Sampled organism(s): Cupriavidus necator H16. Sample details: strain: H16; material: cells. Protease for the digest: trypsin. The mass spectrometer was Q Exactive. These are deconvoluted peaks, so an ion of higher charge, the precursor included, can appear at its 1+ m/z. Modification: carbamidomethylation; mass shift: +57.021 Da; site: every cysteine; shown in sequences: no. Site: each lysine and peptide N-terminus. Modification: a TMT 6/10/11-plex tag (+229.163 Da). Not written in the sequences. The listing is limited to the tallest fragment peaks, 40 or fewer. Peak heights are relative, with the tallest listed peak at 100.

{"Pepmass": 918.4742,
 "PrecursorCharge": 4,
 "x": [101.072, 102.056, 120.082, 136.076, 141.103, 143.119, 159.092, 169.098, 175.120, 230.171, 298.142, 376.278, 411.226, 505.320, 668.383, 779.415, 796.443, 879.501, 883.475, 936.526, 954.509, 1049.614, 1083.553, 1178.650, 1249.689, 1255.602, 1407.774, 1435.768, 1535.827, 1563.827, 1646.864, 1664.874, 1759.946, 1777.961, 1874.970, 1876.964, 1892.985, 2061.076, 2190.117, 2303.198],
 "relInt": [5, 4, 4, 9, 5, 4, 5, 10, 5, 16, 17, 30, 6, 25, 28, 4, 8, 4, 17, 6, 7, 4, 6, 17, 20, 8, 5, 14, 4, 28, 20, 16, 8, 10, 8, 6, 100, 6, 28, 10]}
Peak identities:
376.28: y_1
505.32: y_2
668.38: y_3
796.44: y_4
883.48: y_5
954.51: y_6
1083.55: y_7
1255.60: y_9
879.50: b_5
936.53: b_6
1049.61: b_7
1178.65: b_8
1249.69: b_9
1435.77: b_10
1563.83: b_11
1664.87: b_12
1777.96: b_13
1892.99: b_14
2061.08: b_16
2190.12: b_17
2303.20: b_18
779.42: y_4-NH3
1646.86: b_12-H2O
1759.95: b_13-H2O
1874.97: b_14-H2O
1407.77: a_10
1535.83: a_11
141.10: PA-CO internal
169.10: PA internal
298.14: PAE internal
411.23: PAEL internal
101.07: imm(Q)
102.06: imm(E)
136.08: imm(Y)
159.09: imm(W)
230.17: cleaved tag
Rank 1: RVEQHGIEAWQTLDPAELLGDEASQYEK - high
Elemental formula: C156[13C]8H254N40[15N]2O53; Mass error: -0.1 ppm; Matched intensity: 96%; Species: Cupriavidus necator; Neutral mass: 3669.868 Da; Residues the ladder does not order: R1-H5, P15-A16, G20-D21